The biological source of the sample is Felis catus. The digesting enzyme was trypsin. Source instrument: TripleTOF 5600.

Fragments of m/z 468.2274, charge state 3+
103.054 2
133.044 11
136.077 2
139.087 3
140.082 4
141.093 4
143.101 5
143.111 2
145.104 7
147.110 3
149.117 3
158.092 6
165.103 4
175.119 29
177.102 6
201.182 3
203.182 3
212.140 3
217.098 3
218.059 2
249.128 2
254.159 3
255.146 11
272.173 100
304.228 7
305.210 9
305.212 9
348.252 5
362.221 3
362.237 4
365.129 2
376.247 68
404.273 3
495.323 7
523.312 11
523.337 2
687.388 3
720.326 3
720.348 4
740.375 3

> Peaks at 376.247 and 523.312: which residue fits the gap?
The residue mass of phenylalanine (F) is 147.068, which matches the gap of 147.065.

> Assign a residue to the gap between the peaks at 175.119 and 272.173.
The match is proline (P): gap 97.054, residue mass 97.053.

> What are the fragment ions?
175.119 y1, 272.173 y2, 720.326 y6, 376.247 b1, 523.312 b2, 740.375 b4, 158.092 y1-NH3, 254.159 y2-H2O, 255.146 y2-NH3, 348.252 a1, 495.323 a2, 218.059 C(cam)G internal, 365.129 FC(cam)G internal, 133.044 imm. C(cam), 305.212 whole tag

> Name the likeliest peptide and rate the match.
(itraq8)-AFC(cam)GFEDPR - confident, 99%

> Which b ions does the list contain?
b1, b2 and b4.

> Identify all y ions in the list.
y1, y2 and y6.